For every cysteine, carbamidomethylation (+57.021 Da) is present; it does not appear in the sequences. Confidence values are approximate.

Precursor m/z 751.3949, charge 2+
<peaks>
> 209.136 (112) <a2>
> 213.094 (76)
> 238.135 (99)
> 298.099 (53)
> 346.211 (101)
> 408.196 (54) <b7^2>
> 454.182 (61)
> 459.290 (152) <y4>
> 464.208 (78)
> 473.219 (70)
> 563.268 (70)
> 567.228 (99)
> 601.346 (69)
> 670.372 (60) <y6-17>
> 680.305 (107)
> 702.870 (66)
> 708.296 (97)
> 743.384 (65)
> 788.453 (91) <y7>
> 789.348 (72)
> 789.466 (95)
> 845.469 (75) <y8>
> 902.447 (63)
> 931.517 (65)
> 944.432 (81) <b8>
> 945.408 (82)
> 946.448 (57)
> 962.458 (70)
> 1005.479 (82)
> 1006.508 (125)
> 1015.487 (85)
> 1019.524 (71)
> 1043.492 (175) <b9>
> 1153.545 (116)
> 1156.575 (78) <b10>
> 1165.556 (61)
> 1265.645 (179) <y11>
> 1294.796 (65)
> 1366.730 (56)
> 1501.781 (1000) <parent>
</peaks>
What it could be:
  HVLFCGTEVIQAK, almost certain
Elemental formula: C67H108N18O19S; Calculated monoisotopic mass: 1500.7759 Da; Bonds covered: 7 of 12; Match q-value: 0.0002; Source protein: Probable cation-transporting ATPase 13A4 (Atp13a4, Q5XF90); Location: 346-358; Protein's organism: Mus musculus

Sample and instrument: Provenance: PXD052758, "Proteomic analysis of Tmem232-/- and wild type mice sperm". Species of origin: Mus musculus. Proteolysis was carried out with trypsin. Data acquired on timsTOF Pro. The peak lists were processed by MaxQuant, which moves fragments of known charge to their 1+ m/z.